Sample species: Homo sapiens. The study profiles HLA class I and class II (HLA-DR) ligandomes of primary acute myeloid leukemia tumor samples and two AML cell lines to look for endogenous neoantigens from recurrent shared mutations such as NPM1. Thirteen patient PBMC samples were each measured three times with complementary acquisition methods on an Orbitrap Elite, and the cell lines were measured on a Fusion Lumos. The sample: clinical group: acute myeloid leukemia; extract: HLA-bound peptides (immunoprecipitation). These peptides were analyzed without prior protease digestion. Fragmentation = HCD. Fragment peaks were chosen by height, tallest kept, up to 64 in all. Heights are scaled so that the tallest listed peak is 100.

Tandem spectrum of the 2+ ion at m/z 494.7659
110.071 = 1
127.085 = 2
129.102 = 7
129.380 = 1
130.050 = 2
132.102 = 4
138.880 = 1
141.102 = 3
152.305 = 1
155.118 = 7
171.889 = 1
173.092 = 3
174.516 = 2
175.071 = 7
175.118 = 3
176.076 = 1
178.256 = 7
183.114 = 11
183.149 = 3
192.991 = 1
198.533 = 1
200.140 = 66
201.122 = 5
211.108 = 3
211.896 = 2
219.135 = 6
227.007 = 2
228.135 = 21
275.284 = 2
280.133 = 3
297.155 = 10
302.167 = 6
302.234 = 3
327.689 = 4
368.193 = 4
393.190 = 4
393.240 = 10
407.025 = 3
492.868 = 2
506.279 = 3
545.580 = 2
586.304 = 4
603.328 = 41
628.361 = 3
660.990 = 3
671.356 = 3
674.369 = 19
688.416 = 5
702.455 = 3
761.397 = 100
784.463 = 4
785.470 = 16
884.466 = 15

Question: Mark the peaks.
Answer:
175.12 y1
393.19 y3
506.28 y4
603.33 y5
302.17 y5^2+
674.37 y6
761.40 y7
228.14 b2
586.30 y5-17
211.11 b2-17
297.16 b3-18
368.19 b4-18
200.14 a2
183.11 internal LS-18
201.12 internal LS

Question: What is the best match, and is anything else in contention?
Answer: NLSAPIMSR (99%)